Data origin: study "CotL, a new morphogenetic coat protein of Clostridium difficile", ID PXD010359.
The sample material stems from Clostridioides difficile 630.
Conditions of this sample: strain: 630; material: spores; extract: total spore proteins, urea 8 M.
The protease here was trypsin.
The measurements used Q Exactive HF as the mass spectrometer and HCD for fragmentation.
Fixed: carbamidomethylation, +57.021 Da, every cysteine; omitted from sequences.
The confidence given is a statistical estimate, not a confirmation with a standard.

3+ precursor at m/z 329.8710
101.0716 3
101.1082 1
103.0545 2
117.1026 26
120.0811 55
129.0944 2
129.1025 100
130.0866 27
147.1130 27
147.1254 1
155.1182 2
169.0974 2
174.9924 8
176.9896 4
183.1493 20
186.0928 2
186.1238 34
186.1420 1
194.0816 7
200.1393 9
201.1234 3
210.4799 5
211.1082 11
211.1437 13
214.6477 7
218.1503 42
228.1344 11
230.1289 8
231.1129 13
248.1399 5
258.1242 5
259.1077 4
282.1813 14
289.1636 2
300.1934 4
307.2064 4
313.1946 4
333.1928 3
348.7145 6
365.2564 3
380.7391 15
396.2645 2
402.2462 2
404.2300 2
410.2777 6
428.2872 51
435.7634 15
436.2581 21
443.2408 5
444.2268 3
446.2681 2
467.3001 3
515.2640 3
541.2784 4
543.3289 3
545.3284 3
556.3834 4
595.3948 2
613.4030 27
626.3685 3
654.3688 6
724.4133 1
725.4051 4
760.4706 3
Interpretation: VQFGKPIAK [secure]
Calculated mass: 986.5913 Da | Error: -0.1 ppm | Backbone bonds with an ion: 6 of 8 | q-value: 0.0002 | Protein's organism: Clostridioides difficile | Precursor neutral mass: 986.591 Da | Residues whose order the peaks leave open: V1-Q2, P6-I7
Fragment ions: 147.1130 is y1; 218.1503 is y2; 428.2872 is y4; 214.6477 is y4++; 556.3834 is y5; 613.4030 is y6; 307.2064 is y6++; 760.4706 is y7; 380.7391 is y7++; 228.1344 is b2; 129.1025 is y1-H2O; 130.0866 is y1-NH3; 201.1234 is y2-NH3; 410.2777 is y4-H2O; 436.2581 is y8-NH3++; 211.1082 is b2-NH3; 200.1393 is a2; 183.1493 is internal PI-CO; 186.1238 is internal GK; 211.1437 is internal PI; 282.1813 is internal PIA; 333.1928 is internal FGK; 101.0716 is immonium Q; 101.1082 is immonium K; 120.0811 is immonium F